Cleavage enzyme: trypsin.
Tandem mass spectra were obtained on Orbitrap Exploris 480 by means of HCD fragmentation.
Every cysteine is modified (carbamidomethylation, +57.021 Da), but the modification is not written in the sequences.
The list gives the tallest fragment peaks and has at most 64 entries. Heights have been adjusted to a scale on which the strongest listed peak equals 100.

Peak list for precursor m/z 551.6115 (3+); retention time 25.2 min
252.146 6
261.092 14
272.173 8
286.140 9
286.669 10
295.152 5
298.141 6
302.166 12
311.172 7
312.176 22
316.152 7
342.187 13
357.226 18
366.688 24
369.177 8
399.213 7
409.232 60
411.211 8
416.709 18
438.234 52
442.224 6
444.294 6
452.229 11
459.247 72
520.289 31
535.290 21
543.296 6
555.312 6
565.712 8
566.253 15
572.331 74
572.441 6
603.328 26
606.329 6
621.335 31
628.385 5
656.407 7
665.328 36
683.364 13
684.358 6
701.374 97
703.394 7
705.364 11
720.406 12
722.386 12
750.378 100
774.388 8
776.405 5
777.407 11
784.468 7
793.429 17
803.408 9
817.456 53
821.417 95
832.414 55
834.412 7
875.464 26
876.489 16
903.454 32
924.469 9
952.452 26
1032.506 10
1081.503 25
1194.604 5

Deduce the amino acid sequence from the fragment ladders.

In neutral form, the 3+ precursor at m/z 551.6115 has a mass of 1651.813 Da.

With water plus a proton (19.018) as the starting point, the y ladder from the C-terminus reads:
y2 312.176: +293.158 = possibly H + R
y3 459.247: +147.071 = F
y4 572.331: +113.084 = L/I
y5 701.374: +129.043 = E
y6 832.414: +131.040 = M
y7 903.454: +71.040 = A
y8 1032.506: +129.052 = E
Remainder from the last y ion to MH+: 620.31 = an unassigned stretch

From the N-terminus, the b series, with one proton (1.007) as its origin:
b 357.226: +356.219 = an unassigned stretch
b 520.289: +163.063 = Y
b 621.335: +101.046 = T
b 750.378: +129.043 = E
b 821.417: +71.039 = A
b 952.452: +131.035 = M
b 1081.503: +129.051 = E

These singly charged ions give only part of the sequence: [gap 356.219]YTEAMELF[gap 293.158]. L = Leu or Ile.

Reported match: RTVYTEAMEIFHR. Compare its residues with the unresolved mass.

Gap 356.219 -> RTV (356.217)
Gap 293.158 -> HR (293.160)
The whole peptide comes to 1651.814 Da, against 1651.813 measured.

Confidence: very strong
Ions assigned: 261.092 is ME internal, 286.669 is y4++, 295.152 is y2-NH3, 302.166 is b5-H2O++, 311.172 is b5++, 312.176 is y2, 342.187 is y5-H2O++, 357.226 is b3, 366.688 is b6-H2O++, 411.211 is b7++, 416.709 is y6++, 442.224 is y3-NH3, 452.229 is y7++, 459.247 is y3, 520.289 is b4, 555.312 is y4-NH3, 572.331 is y4, 603.328 is b5-H2O, 621.335 is b5, 683.364 is y5-H2O, 701.374 is y5, 722.386 is a6, 750.378 is b6, 803.408 is b7-H2O, 821.417 is b7, 832.414 is y6, 903.454 is y7, 952.452 is b8, 1032.506 is y8, 1081.503 is b9